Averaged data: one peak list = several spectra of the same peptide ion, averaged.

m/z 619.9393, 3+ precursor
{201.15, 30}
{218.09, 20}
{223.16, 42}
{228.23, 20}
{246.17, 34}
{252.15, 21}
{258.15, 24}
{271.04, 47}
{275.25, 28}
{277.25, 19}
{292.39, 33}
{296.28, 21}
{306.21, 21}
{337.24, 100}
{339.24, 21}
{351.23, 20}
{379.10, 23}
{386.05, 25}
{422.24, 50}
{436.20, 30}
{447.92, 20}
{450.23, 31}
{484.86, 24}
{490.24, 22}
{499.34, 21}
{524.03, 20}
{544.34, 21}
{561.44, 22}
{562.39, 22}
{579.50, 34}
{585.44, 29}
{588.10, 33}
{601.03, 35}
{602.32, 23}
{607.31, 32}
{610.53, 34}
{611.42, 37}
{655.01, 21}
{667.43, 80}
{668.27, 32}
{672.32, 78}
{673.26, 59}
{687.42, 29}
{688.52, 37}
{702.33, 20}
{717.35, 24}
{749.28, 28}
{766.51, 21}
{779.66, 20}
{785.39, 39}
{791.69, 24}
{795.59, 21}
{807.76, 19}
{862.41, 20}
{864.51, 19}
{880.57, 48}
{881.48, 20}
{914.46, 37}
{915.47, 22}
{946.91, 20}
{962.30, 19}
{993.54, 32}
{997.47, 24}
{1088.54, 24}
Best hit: SM(+15.99)SYQEAMELSYFGAK - 60%; SMSYQEAM(+15.99)ELSYFGAK - 35%
Assigned peaks, taking the likeliest candidate: {"201.15": "y2-NH3", "218.09": "y2", "258.15": "y3-NH3", "275.25": "y3", "422.24": "y4", "585.44": "y5", "672.32": "y6", "687.42": "y12 2+", "785.39": "y7", "914.46": "y8", "915.47": "y8 M+1"}

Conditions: The biological material was derived from Escherichia coli. The method of fragmentation was HCD. Fragment m/z values are accurate only to about 0.5.